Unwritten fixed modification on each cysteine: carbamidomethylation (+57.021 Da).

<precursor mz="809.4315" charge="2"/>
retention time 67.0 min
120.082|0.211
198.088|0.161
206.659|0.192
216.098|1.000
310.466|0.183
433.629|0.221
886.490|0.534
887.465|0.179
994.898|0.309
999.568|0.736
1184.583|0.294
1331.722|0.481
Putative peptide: NTAFNAIGLQWAVGR [90%]
Formula: C73H112N22O20
Monoisotopic mass: 1616.8423 Da
Intensity explained: 69%
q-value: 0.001
From protein: Uncharacterized protein (HMPREF9195_02279, A0AA87TE37)
Residues: 101-115
Observed mass: 1616.848 Da
Residues the ladder does not order: N1-T2, F4-A6, G8-R15
Fragment annotation:
120.082|0.211 = immonium F
198.088|0.161 = b2-H2O
206.659|0.192 = ?
216.098|1.000 = b2
310.466|0.183 = ?
433.629|0.221 = ?
886.490|0.534 = y8
887.465|0.179 = ?
994.898|0.309 = ?
999.568|0.736 = y9
1184.583|0.294 = ?
1331.722|0.481 = y12

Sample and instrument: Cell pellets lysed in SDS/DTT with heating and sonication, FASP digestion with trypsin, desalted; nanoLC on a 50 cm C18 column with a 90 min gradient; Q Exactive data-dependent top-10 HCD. Sample details: material: cell pellet. Proteins were cut into peptides with trypsin. Run on Q Exactive.